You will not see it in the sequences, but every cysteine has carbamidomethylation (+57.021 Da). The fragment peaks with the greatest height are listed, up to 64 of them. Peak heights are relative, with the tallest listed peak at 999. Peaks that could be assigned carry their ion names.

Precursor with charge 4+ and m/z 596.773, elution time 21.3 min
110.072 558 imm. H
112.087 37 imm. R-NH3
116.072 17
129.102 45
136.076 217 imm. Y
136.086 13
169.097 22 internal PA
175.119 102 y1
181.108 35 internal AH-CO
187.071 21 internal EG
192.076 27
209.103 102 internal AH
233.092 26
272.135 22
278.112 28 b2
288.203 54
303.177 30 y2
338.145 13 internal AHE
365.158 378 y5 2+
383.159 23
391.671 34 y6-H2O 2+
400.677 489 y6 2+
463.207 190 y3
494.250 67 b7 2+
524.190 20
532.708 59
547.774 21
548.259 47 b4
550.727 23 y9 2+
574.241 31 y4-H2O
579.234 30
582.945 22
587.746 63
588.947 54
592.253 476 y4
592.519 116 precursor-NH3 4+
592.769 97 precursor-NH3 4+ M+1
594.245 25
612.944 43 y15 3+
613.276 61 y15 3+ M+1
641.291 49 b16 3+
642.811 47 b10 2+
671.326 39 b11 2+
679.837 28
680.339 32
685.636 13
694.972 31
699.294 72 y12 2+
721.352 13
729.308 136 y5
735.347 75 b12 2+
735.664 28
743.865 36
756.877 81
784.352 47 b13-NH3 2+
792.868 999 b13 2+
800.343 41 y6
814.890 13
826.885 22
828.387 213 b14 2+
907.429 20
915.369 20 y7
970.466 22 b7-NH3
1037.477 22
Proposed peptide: YNNRPWRPAEGQDAHECQR (prob. 99%)
Modifications: only the fixed ones; Molecular formula: C99H146N36O32S; Intensity explained: 85%; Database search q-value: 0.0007; Protein match: Laminin subunit beta-3 (LAMB3, Q13751); Residues: 297-315; Taxon: Homo sapiens; Observed mass: 2383.063 Da; Cleavage: one end was not made by the enzyme; Stretches of unproven order: Y1-N2, N3-R4, P5-R7, P8-E10

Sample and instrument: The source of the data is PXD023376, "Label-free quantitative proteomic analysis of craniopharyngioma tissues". Sample source (organism): Homo sapiens. Sample conditions: material: tumor tissue; clinical group: adamantinomatous craniopharyngioma. Digest: trypsin. Instrument used: Q Exactive Plus. Fragmentation used: HCD.